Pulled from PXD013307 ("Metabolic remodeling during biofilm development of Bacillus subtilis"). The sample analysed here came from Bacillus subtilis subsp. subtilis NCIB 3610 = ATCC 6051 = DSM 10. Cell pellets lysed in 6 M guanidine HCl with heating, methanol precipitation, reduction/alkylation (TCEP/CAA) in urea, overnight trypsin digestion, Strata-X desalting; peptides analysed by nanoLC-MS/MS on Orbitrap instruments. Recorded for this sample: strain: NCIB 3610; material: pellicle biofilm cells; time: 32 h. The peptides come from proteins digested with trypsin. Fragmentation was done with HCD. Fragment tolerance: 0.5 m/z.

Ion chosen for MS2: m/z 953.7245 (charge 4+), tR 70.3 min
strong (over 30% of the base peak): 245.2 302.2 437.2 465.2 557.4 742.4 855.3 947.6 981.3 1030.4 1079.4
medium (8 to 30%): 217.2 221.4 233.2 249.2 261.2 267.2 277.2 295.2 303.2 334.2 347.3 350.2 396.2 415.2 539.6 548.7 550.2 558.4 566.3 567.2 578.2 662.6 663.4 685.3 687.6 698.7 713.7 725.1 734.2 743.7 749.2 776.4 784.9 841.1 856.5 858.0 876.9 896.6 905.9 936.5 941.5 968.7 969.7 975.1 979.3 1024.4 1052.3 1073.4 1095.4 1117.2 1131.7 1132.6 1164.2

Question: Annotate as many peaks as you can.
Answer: b2 245.2; b3 302.2; y3 347.3; b4 465.2; a5 550.2; y5 557.4; y5+i 558.4; y10^2 566.3; b5 578.2; y6 685.3; y12^2 687.6; y7 742.4; y21^3 776.4; y26^3 947.6; y9 968.7; y9+i 969.7; y20^2 1095.4; y10 1131.7; y10+i 1132.6

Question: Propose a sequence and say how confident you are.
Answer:
1) DEGYLFFTPDSDVHSQETLDAALEYLLGKPLAEK (99%)

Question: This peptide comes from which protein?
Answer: Para-nitrobenzyl esterase (pnbA, P37967), residues 309 to 342.

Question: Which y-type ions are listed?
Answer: y3, y5, y6, y7, y9, y10, y12, y20, y21 and y26.

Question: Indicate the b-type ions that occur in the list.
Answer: b2, b3, b4 and b5.